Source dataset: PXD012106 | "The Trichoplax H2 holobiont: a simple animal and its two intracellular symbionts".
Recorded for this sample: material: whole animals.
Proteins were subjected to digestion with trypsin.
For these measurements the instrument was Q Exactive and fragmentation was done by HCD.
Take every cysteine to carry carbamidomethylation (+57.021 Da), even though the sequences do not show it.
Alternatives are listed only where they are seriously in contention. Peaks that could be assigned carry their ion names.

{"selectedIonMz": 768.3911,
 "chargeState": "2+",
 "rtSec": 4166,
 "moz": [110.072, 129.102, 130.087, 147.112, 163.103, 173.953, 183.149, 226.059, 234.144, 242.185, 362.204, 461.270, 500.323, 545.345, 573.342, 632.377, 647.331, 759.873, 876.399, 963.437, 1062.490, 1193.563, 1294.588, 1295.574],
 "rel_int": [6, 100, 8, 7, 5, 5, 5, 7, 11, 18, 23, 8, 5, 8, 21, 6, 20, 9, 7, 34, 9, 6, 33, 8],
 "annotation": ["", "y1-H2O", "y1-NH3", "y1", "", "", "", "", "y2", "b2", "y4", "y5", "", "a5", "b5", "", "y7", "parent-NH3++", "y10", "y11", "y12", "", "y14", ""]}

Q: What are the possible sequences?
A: KITMVSGGDGEVGASK
Estimated confidence: 99%
Not ruled out: none found

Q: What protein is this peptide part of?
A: Band 7 domain-containing protein (TRIADDRAFT_21614, B3RP39, Trichoplax adhaerens), residues 379 to 394.